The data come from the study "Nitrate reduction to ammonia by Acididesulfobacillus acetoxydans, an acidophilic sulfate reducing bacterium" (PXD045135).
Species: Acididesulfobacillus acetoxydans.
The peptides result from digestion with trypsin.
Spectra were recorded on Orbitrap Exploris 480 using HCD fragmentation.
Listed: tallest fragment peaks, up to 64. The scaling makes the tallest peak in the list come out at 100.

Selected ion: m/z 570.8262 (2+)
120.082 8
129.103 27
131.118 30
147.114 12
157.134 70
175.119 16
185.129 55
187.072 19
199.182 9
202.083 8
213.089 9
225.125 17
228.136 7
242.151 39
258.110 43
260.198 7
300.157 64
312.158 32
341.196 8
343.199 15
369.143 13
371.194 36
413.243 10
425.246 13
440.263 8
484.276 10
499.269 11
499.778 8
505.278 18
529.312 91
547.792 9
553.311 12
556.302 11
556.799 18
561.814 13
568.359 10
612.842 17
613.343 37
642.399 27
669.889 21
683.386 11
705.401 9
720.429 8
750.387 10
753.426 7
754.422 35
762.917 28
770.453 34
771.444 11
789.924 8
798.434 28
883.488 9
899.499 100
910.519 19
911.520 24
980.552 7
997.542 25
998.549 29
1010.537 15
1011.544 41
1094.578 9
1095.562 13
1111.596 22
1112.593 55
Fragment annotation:
175.119	y1 +R
529.312	y5
642.399	y6 +L
770.453	y7 +Q
899.499	y8 +E
242.151	b2 +LQ
371.194	b3 +E
753.426	y7-NH3
1010.537	y9-NH3
505.278	y9-H2O²⁺
225.125	b2-NH3
343.199	a3
561.814	precursor-H2O²⁺
Peptide: LQEQLPSGIR (prob. 0.99)
Calculated monoisotopic mass: 1139.6299 Da | Precursor error: +7.0 ppm | Matched intensity: 30% | Protein: Radical SAM-linked protein (DEACI_0049, A0A8S0XUH5) | Location: 82-91 | Order not shown by the fragments: L1-Q2, P6-I9
Probable second peptide in the scan: IADALLNSGVADKVGHK (3+), giving y1 147.114, b2 185.129, b3 300.157, y3 341.196, y4 440.263, b5 484.276, y5 568.359, y6 683.386, y7 754.422, b8 798.434, y9 910.519, y10 997.542, y11 1111.596